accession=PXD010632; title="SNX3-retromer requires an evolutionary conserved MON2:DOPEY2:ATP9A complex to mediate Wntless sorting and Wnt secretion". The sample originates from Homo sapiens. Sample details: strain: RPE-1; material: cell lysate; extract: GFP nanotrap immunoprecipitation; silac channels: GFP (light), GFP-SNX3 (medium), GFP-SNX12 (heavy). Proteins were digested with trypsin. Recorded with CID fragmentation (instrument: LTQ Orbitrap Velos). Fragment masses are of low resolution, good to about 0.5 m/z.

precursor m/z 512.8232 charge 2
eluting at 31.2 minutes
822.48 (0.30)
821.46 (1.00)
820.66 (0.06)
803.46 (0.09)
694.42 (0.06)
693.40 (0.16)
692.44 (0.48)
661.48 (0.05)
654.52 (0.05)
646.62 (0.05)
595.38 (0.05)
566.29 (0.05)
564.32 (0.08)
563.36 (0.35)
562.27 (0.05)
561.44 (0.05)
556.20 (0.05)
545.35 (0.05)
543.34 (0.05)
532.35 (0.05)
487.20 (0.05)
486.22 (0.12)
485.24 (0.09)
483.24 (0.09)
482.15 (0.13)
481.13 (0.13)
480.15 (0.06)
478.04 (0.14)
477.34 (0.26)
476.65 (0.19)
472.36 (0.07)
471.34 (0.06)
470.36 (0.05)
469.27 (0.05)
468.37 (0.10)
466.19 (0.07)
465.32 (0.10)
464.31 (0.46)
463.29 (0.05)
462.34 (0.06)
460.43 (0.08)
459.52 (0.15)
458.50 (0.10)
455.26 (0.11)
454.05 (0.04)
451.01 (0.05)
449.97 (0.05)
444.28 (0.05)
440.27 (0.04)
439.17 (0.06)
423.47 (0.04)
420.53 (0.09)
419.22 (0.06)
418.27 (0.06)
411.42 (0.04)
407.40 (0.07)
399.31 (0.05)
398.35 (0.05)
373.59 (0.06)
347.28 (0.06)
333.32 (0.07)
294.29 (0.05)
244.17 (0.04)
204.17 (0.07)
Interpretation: AK[+4.0251]EEVGLLR[+6.0201]
Certainty: high, 99%
Calculated mass: 1023.6322 Da
Precursor mass error: -0.3 ppm
Share of listed intensity explained: 55%
Cleavages seen: 7 of 8
Protein match: Serine-protein kinase ATM (ATM, Q13315)
Taxon: Homo sapiens
Neutral mass: 1023.632 Da
Order taken from the database: L8-R9
Ions assigned:
| m/z | ion |
|---|---|
| 204.17 | b2 |
| 294.29 | y2 |
| 333.32 | b3 |
| 407.40 | y3 |
| 444.28 | b4-H2O |
| 462.34 | b4 |
| 464.31 | y4 |
| 465.32 | y4 M+1 |
| 468.37 | y8-H2O(2+) |
| 477.34 | y8(2+) |
| 543.34 | b5-H2O |
| 545.35 | y5-H2O |
| 561.44 | b5 |
| 563.36 | y5 |
| 564.32 | y5 M+1 |
| 692.44 | y6 |
| 693.40 | y6 M+1 |
| 803.46 | y7-H2O |
| 821.46 | y7 |
| 822.48 | y7 M+1 |